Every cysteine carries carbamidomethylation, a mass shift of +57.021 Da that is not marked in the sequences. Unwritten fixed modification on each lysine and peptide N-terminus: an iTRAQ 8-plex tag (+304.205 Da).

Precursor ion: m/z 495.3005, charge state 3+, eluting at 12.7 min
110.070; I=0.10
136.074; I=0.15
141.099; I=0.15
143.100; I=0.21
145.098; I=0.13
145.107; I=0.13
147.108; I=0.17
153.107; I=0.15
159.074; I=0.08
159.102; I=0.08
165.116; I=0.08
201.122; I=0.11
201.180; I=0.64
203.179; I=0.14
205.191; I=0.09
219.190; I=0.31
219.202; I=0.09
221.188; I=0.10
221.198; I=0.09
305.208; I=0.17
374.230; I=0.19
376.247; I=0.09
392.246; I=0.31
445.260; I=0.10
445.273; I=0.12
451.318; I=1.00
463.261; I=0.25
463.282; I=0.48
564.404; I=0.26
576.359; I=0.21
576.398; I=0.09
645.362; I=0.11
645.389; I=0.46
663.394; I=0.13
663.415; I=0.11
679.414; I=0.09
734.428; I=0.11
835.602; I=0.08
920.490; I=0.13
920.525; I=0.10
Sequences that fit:
1. SAISAADIK | 0.99
Theoretical neutral mass: 1482.8867 Da
Bonds covered: 7 of 8
Fragment annotation: 201.122 (int(IS)); 392.246 (b1); 445.273 (b2-H2O); 451.318 (y1); 463.282 (b2); 564.404 (y2); 576.359 (b3); 645.389 (b4-H2O); 663.394 (b4); 734.428 (b5); 920.490 (b7)

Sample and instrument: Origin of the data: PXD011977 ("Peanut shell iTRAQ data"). The material is from Arachis hypogaea. Recorded for this sample: run type: fraction series; material: shell; extract: high-pH reversed-phase peptide fraction; itraq channels: mixed treatment conditions. Digestion was done with trypsin. Spectra were acquired on TripleTOF 5600.